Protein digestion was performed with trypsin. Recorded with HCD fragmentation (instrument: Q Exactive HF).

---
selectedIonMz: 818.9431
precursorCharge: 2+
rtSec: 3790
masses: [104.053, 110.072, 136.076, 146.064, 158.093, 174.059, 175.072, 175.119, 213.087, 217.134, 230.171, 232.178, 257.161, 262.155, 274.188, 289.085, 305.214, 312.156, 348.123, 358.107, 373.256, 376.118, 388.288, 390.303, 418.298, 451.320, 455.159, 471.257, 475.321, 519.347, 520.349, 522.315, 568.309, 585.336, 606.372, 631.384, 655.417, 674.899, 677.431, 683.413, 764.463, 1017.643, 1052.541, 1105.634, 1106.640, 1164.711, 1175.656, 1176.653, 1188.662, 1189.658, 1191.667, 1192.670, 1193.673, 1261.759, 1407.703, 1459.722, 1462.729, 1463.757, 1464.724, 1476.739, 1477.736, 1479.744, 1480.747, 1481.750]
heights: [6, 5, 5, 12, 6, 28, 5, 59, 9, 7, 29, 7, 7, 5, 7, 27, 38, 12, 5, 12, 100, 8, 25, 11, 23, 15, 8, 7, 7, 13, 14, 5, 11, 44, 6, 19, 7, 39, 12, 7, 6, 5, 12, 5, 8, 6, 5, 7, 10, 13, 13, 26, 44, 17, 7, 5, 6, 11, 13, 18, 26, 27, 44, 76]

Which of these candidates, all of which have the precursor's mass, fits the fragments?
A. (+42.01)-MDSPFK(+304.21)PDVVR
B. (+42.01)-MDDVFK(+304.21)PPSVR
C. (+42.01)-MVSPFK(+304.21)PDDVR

Answer: A

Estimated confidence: probable
Peaks accounted for: y1 at 175.119, y2 at 274.188, y3 at 373.256, y5 at 585.336, y6 at 1017.643, y7 at 1164.711, y8 at 1261.759, y8++ at 631.384, y9++ at 674.899, b1 at 174.059, b2 at 289.085, b3 at 376.118, b6 at 1052.541, y1-NH3 at 158.093, y2-NH3 at 257.161, y4-NH3 at 471.257, y5-NH3 at 568.309, b3-H2O at 358.107, b4-H2O at 455.159, a1 at 146.064, a3 at 348.123, int PD at 213.087, int PDV at 312.156, int PFK(+304.21) at 677.431, int SPFK(+304.21) at 764.463, imm M at 104.053, whole tag at 305.214